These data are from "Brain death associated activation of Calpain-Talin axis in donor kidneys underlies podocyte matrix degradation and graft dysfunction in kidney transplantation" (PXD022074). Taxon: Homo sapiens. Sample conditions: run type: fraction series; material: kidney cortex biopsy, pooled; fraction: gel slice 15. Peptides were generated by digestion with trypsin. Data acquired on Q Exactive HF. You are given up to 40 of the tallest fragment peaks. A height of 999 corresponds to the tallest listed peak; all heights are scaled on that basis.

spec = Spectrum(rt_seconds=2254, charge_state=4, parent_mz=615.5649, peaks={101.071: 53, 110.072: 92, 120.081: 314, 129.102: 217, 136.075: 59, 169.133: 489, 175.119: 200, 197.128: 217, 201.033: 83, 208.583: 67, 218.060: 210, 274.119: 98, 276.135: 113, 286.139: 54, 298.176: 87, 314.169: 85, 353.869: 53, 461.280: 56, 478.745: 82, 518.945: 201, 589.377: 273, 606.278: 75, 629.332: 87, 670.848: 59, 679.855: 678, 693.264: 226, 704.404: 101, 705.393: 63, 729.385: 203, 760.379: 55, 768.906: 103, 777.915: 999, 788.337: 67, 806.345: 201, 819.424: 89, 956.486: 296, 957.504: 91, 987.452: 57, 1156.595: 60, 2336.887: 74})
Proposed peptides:
1) GC[Carbamidomethyl]FQAEIVPVTTTVHDDKGTKR	99%
Modifications: carbamidomethylation on C2 | Molecular formula: C105H171N31O35S | Monoisotopic mass: 2458.2275 Da | Error: +1.2 ppm | Matched intensity: 77% | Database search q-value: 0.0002 | Protein: 3-ketoacyl-CoA thiolase, peroxisomal (ACAA1, P09110) | Organism: Homo sapiens | Observed mass: 2458.230 Da
Peak annotations: 777.915 = y14++; 679.855 = y12++; 120.081 = imm F; 956.486 = y8+; 589.377 = y5+; 693.264 = b6+; 197.128 = y5+++; 218.060 = b2+; 729.385 = y13++; 806.345 = b7+; 518.945 = y14+++; 175.119 = y1+; 276.135 = internal FQ; 768.906 = y14-H2O++; 704.404 = y6+; 110.072 = imm H; 819.424 = y7+; 298.176 = internal PVT; 629.332 = y11++; 314.169 = internal AEI; 478.745 = y8++; 788.337 = b7-H2O+; 1156.595 = y10+; 670.848 = y12-H2O++; 461.280 = y4+; 101.071 = imm Q